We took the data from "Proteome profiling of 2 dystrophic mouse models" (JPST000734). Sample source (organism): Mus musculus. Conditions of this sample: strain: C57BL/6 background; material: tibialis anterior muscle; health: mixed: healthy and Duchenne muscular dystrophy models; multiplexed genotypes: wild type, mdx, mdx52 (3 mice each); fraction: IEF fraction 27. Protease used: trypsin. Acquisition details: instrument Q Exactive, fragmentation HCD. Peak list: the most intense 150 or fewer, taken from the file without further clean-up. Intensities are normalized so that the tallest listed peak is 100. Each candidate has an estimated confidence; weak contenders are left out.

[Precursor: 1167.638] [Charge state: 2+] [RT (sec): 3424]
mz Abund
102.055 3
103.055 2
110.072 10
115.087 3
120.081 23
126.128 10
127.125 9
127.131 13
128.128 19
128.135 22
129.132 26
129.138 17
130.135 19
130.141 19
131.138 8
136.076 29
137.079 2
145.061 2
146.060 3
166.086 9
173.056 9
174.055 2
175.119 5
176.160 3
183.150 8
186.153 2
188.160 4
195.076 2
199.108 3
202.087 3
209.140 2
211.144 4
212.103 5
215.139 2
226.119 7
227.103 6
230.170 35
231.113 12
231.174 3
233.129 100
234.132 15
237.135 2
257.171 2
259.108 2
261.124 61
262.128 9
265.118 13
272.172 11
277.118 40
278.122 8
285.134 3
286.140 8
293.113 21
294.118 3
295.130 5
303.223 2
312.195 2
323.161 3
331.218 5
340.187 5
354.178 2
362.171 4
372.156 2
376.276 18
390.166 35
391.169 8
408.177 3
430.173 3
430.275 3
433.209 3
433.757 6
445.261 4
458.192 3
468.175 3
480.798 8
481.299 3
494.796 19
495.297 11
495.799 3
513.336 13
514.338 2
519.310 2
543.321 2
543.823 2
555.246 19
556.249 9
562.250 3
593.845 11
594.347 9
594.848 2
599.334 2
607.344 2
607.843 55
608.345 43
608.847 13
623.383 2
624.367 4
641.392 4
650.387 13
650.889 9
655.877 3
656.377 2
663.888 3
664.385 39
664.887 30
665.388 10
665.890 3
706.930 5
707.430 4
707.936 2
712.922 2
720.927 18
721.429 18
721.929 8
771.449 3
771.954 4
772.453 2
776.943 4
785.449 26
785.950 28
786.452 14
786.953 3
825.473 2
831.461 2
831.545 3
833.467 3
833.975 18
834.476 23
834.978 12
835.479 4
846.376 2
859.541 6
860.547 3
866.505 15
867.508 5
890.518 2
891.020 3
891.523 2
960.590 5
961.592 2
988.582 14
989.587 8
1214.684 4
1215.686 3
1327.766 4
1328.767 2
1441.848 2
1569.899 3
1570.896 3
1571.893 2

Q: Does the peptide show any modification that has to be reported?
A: Yes. Mods: a TMT 6/10/11-plex tag on the N-terminus and a TMT 6/10/11-plex tag on K4.

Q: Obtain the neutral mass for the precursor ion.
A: 2333.261 Da = 2 × (m/z − 1.00728).

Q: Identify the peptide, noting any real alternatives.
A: (+229.16)-TNGK(+229.16)EPELLEPIPYEF 99%

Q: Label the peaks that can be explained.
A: [(102.055, "Imm-E"), (120.081, "Imm-F"), (126.128, "tag reporter"), (127.125, "tag reporter"), (127.131, "tag reporter"), (128.128, "tag reporter"), (128.135, "tag reporter"), (129.132, "tag reporter"), (129.138, "tag reporter"), (130.135, "tag reporter"), (130.141, "tag reporter"), (131.138, "tag reporter"), (136.076, "Imm-Y"), (137.079, "Imm-Y isotope"), (166.086, "y1+"), (230.170, "whole tag"), (231.174, "whole tag isotope"), (277.118, "y2-H2O+"), (278.122, "y2-H2O+ isotope"), (295.130, "y2+"), (303.223, "a1+"), (331.218, "b1+"), (340.187, "int(PEL)"), (372.156, "int(PYE-H2O)"), (390.166, "int(PYE)"), (391.169, "int(PYE) isotope"), (445.261, "b2+"), (458.192, "y3+"), (555.246, "y4+"), (556.249, "y4+ isotope"), (655.877, "b8-NH3++"), (656.377, "b8-NH3++ isotope"), (664.385, "b8++"), (664.887, "b8++ isotope"), (665.388, "b8++ 2nd isotope"), (665.890, "b8++ 3rd isotope"), (720.927, "b9++"), (721.429, "b9++ isotope"), (721.929, "b9++ 2nd isotope"), (776.943, "b10-NH3++"), (785.449, "b10++"), (785.950, "b10++ isotope"), (786.452, "b10++ 2nd isotope"), (786.953, "b10++ 3rd isotope"), (831.545, "a4+"), (833.975, "b11++"), (834.476, "b11++ isotope"), (834.978, "b11++ 2nd isotope"), (835.479, "b11++ 3rd isotope"), (859.541, "b4+"), (860.547, "b4+ isotope"), (890.518, "b12++"), (891.020, "b12++ isotope"), (891.523, "b12++ 2nd isotope"), (960.590, "a5+"), (961.592, "a5+ isotope"), (988.582, "b5+"), (989.587, "b5+ isotope"), (1214.684, "b7+"), (1215.686, "b7+ isotope"), (1327.766, "b8+"), (1328.767, "b8+ isotope"), (1569.899, "b10+"), (1570.896, "b10+ isotope"), (1571.893, "b10+ 2nd isotope")]

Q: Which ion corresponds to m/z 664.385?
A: m/z 664.385 is b8++: the first 8 residues (TNGKEPEL), charge 2+.

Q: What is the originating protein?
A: Large ribosomal subunit protein eL21 (Rpl21, O09167), residues 143 to 158.